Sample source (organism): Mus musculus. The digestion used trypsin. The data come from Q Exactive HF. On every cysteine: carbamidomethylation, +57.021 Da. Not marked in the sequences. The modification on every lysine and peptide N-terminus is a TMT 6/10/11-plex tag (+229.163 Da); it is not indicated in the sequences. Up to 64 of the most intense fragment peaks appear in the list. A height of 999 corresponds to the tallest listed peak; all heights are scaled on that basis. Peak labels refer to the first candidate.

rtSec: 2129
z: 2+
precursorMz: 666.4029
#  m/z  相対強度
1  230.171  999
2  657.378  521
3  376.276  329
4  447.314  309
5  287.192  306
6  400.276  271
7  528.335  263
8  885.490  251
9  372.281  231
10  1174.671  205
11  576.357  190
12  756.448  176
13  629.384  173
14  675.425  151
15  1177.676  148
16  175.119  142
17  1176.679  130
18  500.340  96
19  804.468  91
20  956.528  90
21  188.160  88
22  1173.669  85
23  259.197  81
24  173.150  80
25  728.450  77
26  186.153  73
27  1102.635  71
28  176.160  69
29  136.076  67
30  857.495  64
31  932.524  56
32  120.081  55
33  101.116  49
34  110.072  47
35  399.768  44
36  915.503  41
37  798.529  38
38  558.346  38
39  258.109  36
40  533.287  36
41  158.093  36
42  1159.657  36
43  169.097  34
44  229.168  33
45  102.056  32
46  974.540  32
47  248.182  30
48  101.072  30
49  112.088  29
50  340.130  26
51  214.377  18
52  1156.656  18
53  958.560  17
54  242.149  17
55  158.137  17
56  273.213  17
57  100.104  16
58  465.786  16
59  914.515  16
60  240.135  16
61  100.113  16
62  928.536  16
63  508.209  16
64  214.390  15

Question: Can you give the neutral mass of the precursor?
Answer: 1330.791 Da. Working: subtract the proton mass 1.00728 from the m/z, then multiply by 2.

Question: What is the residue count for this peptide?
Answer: Its length is 8 residues.

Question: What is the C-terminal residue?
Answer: Lysine, i.e. K.

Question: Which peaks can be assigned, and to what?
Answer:
- imm Q, 101.072
- imm E, 102.056
- whole tag, 230.171
- int(LQ), 242.149
- int(QE), 258.109
- a1, 259.197
- b1, 287.192
- a2, 372.281
- y1, 376.276
- b2, 400.276
- y2, 447.314
- a3, 500.340
- b3, 528.335
- y3-H2O, 558.346
- y3, 576.357
- a4, 629.384
- b4, 657.378
- y4, 675.425
- a5, 728.450
- b5, 756.448
- y5, 804.468
- a6, 857.495
- b6, 885.490
- y6-H2O, 914.515
- y6-NH3, 915.503
- a7, 928.536
- y6, 932.524
- b7, 956.528

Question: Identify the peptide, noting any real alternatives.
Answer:
#1 GLQEVEAK | 0.99

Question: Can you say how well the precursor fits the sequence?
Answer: Theoretical m/z = 666.4004, thus error = +3.8 ppm.

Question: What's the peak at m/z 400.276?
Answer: The identity of the m/z 400.276 peak is b2: the first 2 residues (GL), charge 1+.